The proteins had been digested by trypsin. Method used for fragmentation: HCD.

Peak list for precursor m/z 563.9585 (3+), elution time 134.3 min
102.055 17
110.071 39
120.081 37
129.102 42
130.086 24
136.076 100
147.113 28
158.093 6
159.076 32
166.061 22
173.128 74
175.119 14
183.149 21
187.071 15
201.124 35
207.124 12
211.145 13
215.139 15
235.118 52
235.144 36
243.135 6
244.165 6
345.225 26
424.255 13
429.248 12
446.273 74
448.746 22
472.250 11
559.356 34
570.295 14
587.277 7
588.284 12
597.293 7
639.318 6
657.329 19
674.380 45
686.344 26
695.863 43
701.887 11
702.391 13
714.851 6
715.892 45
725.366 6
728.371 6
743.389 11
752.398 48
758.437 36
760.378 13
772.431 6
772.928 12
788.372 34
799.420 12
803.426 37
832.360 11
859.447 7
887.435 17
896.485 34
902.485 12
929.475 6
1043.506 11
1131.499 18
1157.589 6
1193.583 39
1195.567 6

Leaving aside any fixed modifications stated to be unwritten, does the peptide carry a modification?
Nope.

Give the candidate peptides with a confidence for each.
{"DAINRSMVEDITGLR": "confident"}

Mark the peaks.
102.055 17 immonium E
110.071 39 n/a
120.081 37 n/a
129.102 42 n/a
130.086 24 n/a
136.076 100 n/a
147.113 28 n/a
158.093 6 y1-17
159.076 32 a2
166.061 22 n/a
173.128 74 n/a
175.119 14 y1
183.149 21 n/a
187.071 15 b2
201.124 35 n/a
207.124 12 n/a
211.145 13 n/a
215.139 15 n/a
235.118 52 n/a
235.144 36 n/a
243.135 6 n/a
244.165 6 n/a
345.225 26 y3
424.255 13 n/a
429.248 12 y4-17
446.273 74 y4
448.746 22 n/a
472.250 11 n/a
559.356 34 y5
570.295 14 b5
587.277 7 n/a
588.284 12 n/a
597.293 7 n/a
639.318 6 b6-18
657.329 19 b6
674.380 45 y6
686.344 26 n/a
695.863 43 y12^2+
701.887 11 n/a
702.391 13 n/a
714.851 6 n/a
715.892 45 n/a
725.366 6 n/a
728.371 6 n/a
743.389 11 y13-18^2+
752.398 48 y13^2+
758.437 36 n/a
760.378 13 a7
772.431 6 n/a
772.928 12 n/a
788.372 34 b7
799.420 12 n/a
803.426 37 y7
832.360 11 n/a
859.447 7 a8
887.435 17 b8
896.485 34 n/a
902.485 12 y8
929.475 6 n/a
1043.506 11 n/a
1131.499 18 b10
1157.589 6 n/a
1193.583 39 n/a
1195.567 6 n/a

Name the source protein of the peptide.
Desmoplakin (DSP, P15924), residues 2787 to 2801.

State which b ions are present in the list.
b2, b5, b6, b7, b8 and b10.